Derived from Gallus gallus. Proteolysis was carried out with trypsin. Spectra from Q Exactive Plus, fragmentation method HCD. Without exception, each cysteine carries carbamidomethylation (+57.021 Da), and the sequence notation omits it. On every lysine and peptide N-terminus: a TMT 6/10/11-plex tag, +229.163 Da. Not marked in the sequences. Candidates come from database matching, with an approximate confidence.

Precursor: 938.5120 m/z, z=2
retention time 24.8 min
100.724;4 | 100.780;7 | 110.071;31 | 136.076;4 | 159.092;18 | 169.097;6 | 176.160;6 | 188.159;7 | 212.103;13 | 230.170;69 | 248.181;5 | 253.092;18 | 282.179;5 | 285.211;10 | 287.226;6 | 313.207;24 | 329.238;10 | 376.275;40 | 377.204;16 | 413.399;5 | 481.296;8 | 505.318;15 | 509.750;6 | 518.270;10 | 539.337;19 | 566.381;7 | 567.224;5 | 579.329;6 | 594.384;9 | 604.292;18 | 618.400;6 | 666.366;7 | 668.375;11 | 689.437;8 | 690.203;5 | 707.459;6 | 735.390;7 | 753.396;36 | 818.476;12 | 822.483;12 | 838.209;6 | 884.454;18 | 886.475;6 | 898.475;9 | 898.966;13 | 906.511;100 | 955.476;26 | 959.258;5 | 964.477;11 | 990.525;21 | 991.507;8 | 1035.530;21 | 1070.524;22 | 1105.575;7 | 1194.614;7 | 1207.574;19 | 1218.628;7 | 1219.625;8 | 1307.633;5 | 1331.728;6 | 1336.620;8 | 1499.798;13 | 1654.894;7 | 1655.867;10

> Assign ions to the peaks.
376.275 = y1, 505.318 = y2, 618.400 = y3, 689.437 = y4, 818.476 = y5, 990.525 = y7, 1218.628 = y9, 1331.728 = y10, 666.366 = y10++, 1499.798 = y12, 377.204 = b1, 886.475 = b6, 481.296 = b3-CH4SO, 707.459 = b5-CH4SO, 1194.614 = b10-CH4SO, 906.511 = p-CH4SO++, 230.170 = cleaved tag, 1219.625 = y9 iso1

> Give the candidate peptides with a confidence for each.
M(ox)PAILDGDEAIEK
Probability: 0.99
Also possible: n/a

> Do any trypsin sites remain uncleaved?
The peptide contains none.

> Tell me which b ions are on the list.
b1 and b6.

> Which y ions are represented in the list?
y1, y2, y3, y4, y5, y7, y9, y10 and y12.

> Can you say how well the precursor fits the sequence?
m/z (calc) = 938.5105; error = +1.6 ppm.